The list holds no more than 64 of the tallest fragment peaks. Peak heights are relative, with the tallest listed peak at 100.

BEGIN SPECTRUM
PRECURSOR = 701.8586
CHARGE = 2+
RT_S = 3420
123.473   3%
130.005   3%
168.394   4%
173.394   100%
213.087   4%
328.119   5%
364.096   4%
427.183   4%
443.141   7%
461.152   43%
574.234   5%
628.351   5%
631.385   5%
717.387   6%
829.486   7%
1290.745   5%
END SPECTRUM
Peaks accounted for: y3 +DDD (364.096), y4 +P (461.152), y5 +L (574.234), b7 (829.486), y4-H2O (443.141)
Suggested sequence: FLDLLNLLPDDD, probability 0.90
Formula: C64H99N13O22; Theoretical neutral mass: 1401.7028 Da; Cleavages seen: 3 of 11; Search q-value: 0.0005; Protein: Thioredoxin (trxA1, A0A0D8FWZ9); Residues: 211-222; Taxon: Ferrimicrobium acidiphilum; Cleavage: one end was not made by the enzyme; Residues the ladder does not order: F1-L7

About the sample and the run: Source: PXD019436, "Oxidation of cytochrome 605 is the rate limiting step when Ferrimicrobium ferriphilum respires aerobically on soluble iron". In terms of species, the sample is from Ferrimicrobium acidiphilum DSM 19497. Conditions of this sample: run type: fraction series; strain: DSM 19497; material: cells; fraction: basic reverse phase fraction 03. Digestion: trypsin. MS/MS on Orbitrap Fusion, fragmentation by HCD.